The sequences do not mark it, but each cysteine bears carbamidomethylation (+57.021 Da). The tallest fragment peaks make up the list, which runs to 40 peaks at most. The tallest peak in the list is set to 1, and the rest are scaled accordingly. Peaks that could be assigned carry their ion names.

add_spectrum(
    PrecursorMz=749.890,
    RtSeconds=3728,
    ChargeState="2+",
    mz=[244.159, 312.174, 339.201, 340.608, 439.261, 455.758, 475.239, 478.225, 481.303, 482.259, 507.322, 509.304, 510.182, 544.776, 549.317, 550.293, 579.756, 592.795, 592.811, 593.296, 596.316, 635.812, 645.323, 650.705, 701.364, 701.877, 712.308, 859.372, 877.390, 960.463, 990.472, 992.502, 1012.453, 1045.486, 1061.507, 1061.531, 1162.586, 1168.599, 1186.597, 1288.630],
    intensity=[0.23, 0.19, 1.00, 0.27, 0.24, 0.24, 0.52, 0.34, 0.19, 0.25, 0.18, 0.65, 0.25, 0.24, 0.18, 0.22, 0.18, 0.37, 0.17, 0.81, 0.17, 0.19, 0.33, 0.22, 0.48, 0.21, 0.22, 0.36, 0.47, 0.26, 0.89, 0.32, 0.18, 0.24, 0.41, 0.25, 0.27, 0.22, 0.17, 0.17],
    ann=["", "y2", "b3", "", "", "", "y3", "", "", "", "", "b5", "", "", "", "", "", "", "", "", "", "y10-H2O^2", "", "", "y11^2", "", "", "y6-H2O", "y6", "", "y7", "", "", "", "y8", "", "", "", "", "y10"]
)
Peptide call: PLQVALECLYHR [firm, 99%]
Modified residues: only the fixed ones; Chemical formula: C67H107N19O18S; Calculated mass: 1497.7762 Da; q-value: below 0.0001; Specificity: one end was not made by the enzyme

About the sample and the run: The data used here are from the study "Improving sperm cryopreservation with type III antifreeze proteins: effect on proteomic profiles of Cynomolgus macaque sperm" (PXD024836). Experimental condition: organism: Macaca fascicularis; material: sperm. The protein sample was treated with trypsin for digestion. Acquired on timsTOF Pro.